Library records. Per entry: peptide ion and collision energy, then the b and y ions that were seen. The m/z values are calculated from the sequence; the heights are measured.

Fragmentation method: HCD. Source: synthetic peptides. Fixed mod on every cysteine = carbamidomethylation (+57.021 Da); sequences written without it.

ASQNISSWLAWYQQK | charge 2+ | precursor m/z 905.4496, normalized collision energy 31
<pre>
• 147.1128=10 [y1]
• 159.0764=7 [b2]
• 275.1714=26 [y2]
• 287.1350=6 [b3]
• 401.1779=45 [b4]
• 403.2299=25 [y3]
• 514.2620=31 [b5]
• 566.2933=95 [y4]
• 752.3726=67 [y5]
• 823.4097=78 [y6]
• 936.4938=51 [y7]
• 1122.5731=30 [y8]
• 1209.6051=38 [y9]
• 1296.6372=100 [y10]
• 1409.7212=8 [y11]
• 1523.7642=16 [y12]
</pre>

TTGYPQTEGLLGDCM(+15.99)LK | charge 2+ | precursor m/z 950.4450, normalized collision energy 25
<pre>
• 147.1128=1 [y1]
• 203.1026=6 [b2]
• 260.1241=10 [b3]
• 260.1969=1 [y2]
• 407.2323=1 [y3]
• 423.1874=11 [b4]
• 520.2402=1 [b5]
• 567.2629=5 [y4]
• 648.2988=3 [b6]
• 682.2899=2 [y5]
• 690.8285=1 [y12(2+)]
• 739.3549=100 [y13(2+)]
• 749.3464=2 [b7]
• 820.8866=8 [y14(2+)]
• 849.3973=6 [y15(2+)]
• 852.3954=11 [y7]
• 878.3890=3 [b8]
• 899.9211=2 [y16(2+)]
• 935.4105=1 [b9]
• 965.4794=3 [y8]
• 1022.5009=15 [y9]
• 1048.4945=2 [b10]
• 1151.5435=7 [y10]
• 1161.5786=3 [b11]
• 1218.6001=1 [b12]
• 1252.5912=11 [y11]
• 1333.6271=1 [b13]
• 1380.6498=2 [y12]
• 1477.7025=39 [y13]
• 1697.7874=1 [y15]
• 1753.7771=1 [b16]
</pre>

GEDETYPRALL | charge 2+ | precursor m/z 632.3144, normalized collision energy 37
<pre>
• 132.1019=6 [y1]
• 187.0713=33 [b2]
• 245.1860=2 [y2]
• 302.0983=21 [b3]
• 431.1409=2 [b4]
• 472.3242=6 [y4]
• 532.1885=2 [b5]
• 569.3770=100 [y5]
• 732.4403=48 [y6]
• 833.4880=57 [y7]
• 948.4058=3 [b8]
• 962.5306=18 [y8]
• 1019.4429=3 [b9]
• 1077.5575=28 [y9]
• 1132.5270=3 [b10]
</pre>